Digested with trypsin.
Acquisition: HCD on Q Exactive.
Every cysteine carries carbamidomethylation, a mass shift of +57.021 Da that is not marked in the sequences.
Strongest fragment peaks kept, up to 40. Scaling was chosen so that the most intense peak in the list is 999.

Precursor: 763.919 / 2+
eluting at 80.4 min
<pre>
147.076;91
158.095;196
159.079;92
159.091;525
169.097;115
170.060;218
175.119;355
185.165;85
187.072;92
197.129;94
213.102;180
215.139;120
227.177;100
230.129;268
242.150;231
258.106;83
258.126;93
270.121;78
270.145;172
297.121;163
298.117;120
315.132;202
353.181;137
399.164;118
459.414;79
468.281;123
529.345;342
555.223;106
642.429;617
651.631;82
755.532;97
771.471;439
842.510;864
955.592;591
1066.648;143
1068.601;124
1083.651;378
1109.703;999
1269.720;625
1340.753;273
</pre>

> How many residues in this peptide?
14 residues in total.

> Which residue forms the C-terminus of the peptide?
R (arginine).

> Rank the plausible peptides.
WAGEQLAELGAILR, probability 99%

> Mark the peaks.
159.091 is Imm-W, 175.119 is y1, 187.072 is GE internal, 227.177 is IL internal, 230.129 is a2, 242.150 is QL internal, 258.126 is b2, 297.121 is GEQ-H2O internal, 315.132 is GEQ internal, 529.345 is y5, 555.223 is b5-NH3, 642.429 is y6, 771.471 is y7, 842.510 is y8, 955.592 is y9, 1083.651 is y10, 1269.720 is y12, 1340.753 is y13